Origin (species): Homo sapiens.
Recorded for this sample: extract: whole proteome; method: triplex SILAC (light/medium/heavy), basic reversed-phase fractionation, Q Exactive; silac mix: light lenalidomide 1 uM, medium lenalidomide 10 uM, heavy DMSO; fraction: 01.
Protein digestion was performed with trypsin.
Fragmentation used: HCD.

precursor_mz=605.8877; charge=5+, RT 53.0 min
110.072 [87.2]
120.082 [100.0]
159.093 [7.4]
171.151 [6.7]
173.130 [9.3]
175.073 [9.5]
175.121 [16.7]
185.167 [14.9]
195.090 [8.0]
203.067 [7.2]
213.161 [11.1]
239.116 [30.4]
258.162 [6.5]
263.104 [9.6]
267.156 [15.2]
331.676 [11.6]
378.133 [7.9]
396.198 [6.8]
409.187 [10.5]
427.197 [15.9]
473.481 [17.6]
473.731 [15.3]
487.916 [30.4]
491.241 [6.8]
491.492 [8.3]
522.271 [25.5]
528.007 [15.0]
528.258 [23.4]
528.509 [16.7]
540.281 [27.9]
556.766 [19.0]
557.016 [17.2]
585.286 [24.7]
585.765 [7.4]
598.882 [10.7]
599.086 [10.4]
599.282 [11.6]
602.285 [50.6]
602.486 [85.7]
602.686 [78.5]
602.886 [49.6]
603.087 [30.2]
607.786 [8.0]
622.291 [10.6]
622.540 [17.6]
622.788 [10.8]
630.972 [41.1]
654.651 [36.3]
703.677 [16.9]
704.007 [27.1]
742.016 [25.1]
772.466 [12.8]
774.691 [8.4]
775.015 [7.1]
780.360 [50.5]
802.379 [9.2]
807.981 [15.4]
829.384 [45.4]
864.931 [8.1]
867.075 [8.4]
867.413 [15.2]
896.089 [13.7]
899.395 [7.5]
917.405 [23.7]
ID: HTTSIFDDFAHYEKRQEEEEAMRR, high, 99%
Chemical formula: C129H193N39O44S | Error: +7.8 ppm | Share of listed intensity explained: 74% | Bond coverage: 15 of 23 | Taxon: Homo sapiens | Neutral mass: 3024.402 Da | Order not fixed by the main ion series: H1-T2, Y12-E13, K14-E18, A21-R23
Assigned peaks: 110.07 Imm-H; 120.08 Imm-F; 175.12 y1; 239.12 b2; 263.10 int FD; 267.16 y4++; 331.68 y5++; 378.13 int FDD; 396.20 y6++; 409.19 b4-H2O; 427.20 b4; 487.92 y11+++; 522.27 b5-H2O; 540.28 b5; 585.29 y13+++; 602.29 prec-H2O^5; 602.49 prec-NH3^5; 602.69 prec-NH3^5 M+1; 602.89 prec-NH3^5 M+2; 603.09 prec-NH3^5 M+3; 630.97 y14+++; 654.65 y15+++; 703.68 y16+++; 704.01 y16+++ M+1; 742.02 y17+++; 780.36 y18+++; 802.38 b7; 829.38 y19+++; 867.08 y20+++; 867.41 y20+++ M+1; 896.09 y21+++; 899.40 b8-H2O; 917.41 b8